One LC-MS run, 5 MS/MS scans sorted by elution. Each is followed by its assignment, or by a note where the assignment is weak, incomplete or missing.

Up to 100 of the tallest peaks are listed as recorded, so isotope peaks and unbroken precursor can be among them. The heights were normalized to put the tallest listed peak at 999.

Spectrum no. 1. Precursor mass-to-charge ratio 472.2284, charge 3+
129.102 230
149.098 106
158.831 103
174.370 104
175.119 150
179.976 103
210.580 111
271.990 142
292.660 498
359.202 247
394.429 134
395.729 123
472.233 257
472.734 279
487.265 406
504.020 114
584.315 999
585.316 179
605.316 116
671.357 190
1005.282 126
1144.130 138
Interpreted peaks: 175.119 is y1+, 292.660 is y6++, 359.202 is y3+, 472.233 is p+++, 487.265 is y5+, 584.315 is y6+, 585.316 is y6+ isotope, 671.357 is y7+
Putative IDs:
- C(+57.02)TKPQESPGAPSR - probable
Explained intensity: 60%
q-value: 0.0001
Protein match: Protein FAM162A (FAM162A, Q96A26)
Protein positions: 41-53
Observed mass: 1413.663 Da
Peptide ends: one end was not made by the enzyme

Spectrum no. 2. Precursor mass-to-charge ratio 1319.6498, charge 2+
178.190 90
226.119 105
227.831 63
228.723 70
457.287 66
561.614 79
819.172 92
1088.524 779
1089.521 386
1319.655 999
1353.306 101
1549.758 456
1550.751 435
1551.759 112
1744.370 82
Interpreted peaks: 1088.524 is b11+, 1089.521 is b11+ isotope, 1549.758 is y13+, 1550.751 is y13+ isotope, 1551.759 is y13+ 2nd isotope
Putative IDs:
- VANC(+57.02)SLGTATIISENLNNEVMMKK with an M+1 precursor - outside chance
- VAN(+0.98)C(+57.02)SLGTATIISENLNNEVMMKK - outside chance
Observed mass: 2637.285 Da (M+1 peak)

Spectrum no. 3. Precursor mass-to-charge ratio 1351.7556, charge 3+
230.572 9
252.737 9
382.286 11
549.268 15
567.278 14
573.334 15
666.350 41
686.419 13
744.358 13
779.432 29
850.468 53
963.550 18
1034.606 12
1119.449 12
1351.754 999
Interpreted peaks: 666.350 is b11++, 686.419 is y6+, 779.432 is b13++, 850.468 is b15++
Putative IDs:
- GRVWAMIIMLC(+57.02)LIAAVLSAFLDNVTTMLLFTPVTIR with an M+3 precursor - uncertain
Observed mass: 4052.245 Da (M+3 peak)

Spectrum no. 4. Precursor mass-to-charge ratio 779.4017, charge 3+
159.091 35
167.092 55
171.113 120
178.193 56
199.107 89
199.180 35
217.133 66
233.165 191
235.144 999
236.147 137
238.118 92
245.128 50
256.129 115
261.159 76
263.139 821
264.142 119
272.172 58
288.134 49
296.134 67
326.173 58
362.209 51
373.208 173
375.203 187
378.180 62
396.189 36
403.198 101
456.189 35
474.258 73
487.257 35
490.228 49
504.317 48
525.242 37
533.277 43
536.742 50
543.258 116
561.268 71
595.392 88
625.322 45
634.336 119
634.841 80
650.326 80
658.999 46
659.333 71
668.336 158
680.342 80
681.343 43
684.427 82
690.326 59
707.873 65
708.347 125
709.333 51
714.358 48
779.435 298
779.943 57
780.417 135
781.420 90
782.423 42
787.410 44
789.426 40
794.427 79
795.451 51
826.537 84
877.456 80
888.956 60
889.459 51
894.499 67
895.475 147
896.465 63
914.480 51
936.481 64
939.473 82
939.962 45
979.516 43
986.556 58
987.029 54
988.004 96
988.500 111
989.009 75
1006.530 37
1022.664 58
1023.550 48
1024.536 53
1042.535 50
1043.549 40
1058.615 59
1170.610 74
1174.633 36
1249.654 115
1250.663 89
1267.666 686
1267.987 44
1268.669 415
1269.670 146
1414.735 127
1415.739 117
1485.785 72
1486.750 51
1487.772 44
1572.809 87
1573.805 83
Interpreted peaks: 171.113 is internal PT-CO, 199.107 is internal PT, 235.144 is a2+, 236.147 is a2+ isotope, 238.118 is internal PTG-H2O, 245.128 is b2-H2O+, 256.129 is internal PTG, 263.139 is b2+, 264.142 is b2+ isotope, 296.134 is internal H(+57.02)T, 362.209 is b3+, 373.208 is y3+, 403.198 is internal PTGF, 474.258 is y4+, 487.257 is internal PFEL, 490.228 is internal PTGFS, 561.268 is internal PTGFSA, 634.336 is y10++, 634.841 is y10++ isotope, 650.326 is y5-H2O+, 658.999 is y17+++, 659.333 is y17+++ isotope, 668.336 is y5+, 707.873 is y11++, 888.956 is y15++, 889.459 is y15++ isotope, 894.499 is y7+, 939.473 is y16++, 988.004 is y17++, 988.500 is y17++ isotope, 989.009 is y17++ 2nd isotope, 1006.530 is y8-NH3+, 1023.550 is y8+, 1170.610 is y9+, 1249.654 is y10-H2O+, 1250.663 is y10-H2O+ isotope, 1267.666 is y10+, 1268.669 is y10+ isotope, 1269.670 is y10+ 2nd isotope, 1414.735 is y11+, 1415.739 is y11+ isotope, 1485.785 is y12+, 1572.809 is y13+, 1573.805 is y13+ isotope
Putative IDs:
- VYVPTGFSAFPFELLH(+57.02)TPEK - probable
Explained intensity: 62%
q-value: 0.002
Protein match: Epoxide hydrolase 1 (EPHX1, P07099)
Protein positions: 392-411
Observed mass: 2335.183 Da

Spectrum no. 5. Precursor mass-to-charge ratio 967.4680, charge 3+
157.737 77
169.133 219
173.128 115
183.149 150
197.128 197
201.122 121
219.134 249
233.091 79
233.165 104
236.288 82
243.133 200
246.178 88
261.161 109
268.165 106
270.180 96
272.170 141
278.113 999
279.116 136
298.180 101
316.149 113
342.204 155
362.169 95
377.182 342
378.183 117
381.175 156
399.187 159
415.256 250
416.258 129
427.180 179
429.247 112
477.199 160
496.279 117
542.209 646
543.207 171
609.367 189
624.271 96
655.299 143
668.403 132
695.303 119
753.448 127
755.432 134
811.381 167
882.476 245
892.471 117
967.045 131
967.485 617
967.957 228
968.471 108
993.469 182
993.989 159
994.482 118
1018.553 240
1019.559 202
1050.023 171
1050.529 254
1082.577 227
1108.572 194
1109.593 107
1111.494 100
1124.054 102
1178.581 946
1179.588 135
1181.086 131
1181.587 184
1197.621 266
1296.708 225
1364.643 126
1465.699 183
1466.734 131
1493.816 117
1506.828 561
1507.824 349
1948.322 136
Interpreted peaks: 272.170 is y2+, 399.187 is a4+, 427.180 is b4+, 542.209 is b5+, 543.207 is b5+ isotope, 655.299 is b6+, 668.403 is y6+, 755.432 is y7+, 993.469 is y18++, 1050.023 is y19++, 1050.529 is y19++ isotope, 1108.572 is y10+, 1465.699 is y13+
Putative IDs:
- Q(-17.03)DSIDLFLGNYSVDELESHSPLSVPR - outside chance
- YNVYPTYDFAC(+57.02)PIVDSIEGVTHALR - outside chance
Observed mass: 2899.382 Da

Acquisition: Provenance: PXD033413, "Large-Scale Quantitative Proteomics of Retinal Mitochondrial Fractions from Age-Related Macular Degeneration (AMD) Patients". The sample derives from Homo sapiens. Proteolysis: trypsin. Data acquired on Orbitrap Fusion Lumos.